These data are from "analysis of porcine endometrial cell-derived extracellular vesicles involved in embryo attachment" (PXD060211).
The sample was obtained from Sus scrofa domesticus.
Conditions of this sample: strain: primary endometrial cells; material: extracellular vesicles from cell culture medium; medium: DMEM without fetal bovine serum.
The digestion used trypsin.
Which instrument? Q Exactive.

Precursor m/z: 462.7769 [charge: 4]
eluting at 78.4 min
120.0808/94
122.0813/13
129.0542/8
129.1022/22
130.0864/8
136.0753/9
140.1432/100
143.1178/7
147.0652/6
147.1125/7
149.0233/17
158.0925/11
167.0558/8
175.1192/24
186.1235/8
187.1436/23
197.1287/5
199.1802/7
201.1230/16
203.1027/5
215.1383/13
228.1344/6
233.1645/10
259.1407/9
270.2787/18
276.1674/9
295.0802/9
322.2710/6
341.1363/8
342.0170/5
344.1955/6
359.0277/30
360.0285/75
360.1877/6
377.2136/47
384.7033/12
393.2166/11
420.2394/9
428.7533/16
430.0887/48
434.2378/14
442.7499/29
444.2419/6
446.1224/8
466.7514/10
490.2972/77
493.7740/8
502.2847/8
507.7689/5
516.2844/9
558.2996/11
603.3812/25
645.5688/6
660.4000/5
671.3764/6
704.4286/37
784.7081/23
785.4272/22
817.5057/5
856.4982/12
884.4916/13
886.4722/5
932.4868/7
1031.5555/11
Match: RKGTDLNVFITILTTR (confidence 90%)
Monoisotopic mass: 1847.0629 Da | Intensity explained: 50% | Backbone bonds with an ion: 11 of 15 | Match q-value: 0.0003 | Order taken from the database: R1-D5
Peak annotations: {"imm F": 120.0808, "y1-NH3": 158.0925, "y1": 175.1192, "KG internal": 186.1235, "IT-CO internal": 187.1436, "IT-H2O internal": 197.1287, "TT internal": 203.1027, "IT internal": 215.1383, "LN internal": 228.1344, "y2-NH3": 259.1407, "y2": 276.1674, "y3-NH3": 360.1877, "y3": 377.2136, "b7-NH3++": 384.7033, "b7++": 393.2166, "b8-NH3++": 434.2378, "b8++": 442.7499, "y4": 490.2972, "b9-NH3++": 507.7689, "b9++": 516.2844, "b5": 558.2996, "y5": 603.3812, "b6": 671.3764, "y6": 704.4286, "b7": 785.4272, "y7": 817.5057, "a8": 856.4982, "b8": 884.4916, "b9": 1031.5555}